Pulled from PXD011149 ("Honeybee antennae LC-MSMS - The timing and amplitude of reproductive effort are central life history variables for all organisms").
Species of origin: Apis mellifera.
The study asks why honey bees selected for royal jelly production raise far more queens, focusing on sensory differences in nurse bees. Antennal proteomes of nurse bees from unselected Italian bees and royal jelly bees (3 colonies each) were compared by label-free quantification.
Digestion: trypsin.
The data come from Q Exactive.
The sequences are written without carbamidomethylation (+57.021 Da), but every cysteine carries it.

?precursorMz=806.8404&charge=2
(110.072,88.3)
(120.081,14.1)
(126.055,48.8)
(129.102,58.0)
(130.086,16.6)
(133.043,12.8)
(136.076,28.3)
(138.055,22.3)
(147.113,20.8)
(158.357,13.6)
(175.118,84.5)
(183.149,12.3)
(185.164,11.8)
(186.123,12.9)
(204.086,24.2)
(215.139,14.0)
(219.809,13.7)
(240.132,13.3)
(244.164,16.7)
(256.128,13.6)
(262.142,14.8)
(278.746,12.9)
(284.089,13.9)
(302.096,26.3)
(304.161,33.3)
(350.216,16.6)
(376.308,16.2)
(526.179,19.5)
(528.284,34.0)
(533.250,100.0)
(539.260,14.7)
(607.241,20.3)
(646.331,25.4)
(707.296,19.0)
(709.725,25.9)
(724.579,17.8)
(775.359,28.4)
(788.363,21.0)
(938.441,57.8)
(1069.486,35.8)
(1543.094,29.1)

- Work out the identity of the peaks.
  y4 = 533.250, y1 = 175.118, y7 = 938.441, y8 = 1069.486, Imm-Y = 136.076, b3 = 302.096, y5 = 646.331, b5-18 = 526.179, b3-18 = 284.089, Imm-C(cam) = 133.043

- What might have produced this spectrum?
  1. EGDNQMYELPTCR (secure)

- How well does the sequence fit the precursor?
  The deviation from the calculated m/z of 806.8401 is +0.3 ppm.

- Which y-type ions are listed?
  y1, y4, y5, y7 and y8.

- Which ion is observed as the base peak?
  The ion y4 accounts for m/z 533.250: the last 4 residues (PTCR), charge 1+.